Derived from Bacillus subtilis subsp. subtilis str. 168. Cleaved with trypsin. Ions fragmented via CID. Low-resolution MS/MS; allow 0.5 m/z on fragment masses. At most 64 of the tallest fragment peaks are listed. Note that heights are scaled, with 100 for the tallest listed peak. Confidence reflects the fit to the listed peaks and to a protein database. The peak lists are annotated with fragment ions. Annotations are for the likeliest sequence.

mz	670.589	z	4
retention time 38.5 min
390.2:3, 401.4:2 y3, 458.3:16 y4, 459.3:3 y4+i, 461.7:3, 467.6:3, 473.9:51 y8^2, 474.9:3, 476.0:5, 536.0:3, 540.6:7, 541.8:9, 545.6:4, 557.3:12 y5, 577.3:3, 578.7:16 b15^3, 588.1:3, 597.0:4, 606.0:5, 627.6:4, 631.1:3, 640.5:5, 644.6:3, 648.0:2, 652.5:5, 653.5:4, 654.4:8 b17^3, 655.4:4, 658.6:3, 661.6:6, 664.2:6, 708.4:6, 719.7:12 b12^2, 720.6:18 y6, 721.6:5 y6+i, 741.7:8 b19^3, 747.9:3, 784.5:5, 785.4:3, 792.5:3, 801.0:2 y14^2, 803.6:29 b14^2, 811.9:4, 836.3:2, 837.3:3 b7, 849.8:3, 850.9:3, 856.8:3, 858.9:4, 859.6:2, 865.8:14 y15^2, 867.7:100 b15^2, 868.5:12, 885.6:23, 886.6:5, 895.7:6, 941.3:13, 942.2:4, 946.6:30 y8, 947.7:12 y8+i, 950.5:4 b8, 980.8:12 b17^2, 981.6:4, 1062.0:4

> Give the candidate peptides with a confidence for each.
MKNNADYIEMKVPAQPEYVGIIR
Posterior probability: 99%
Runners-up: n/a

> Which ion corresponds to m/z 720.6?
The peak at m/z 720.6 belongs to y6, i.e. the last 6 residues (YVGIIR), charge 1+.

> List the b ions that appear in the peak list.
b7, b8, b12, b14, b15, b17 and b19.

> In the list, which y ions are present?
y3, y4, y5, y6, y8, y14 and y15.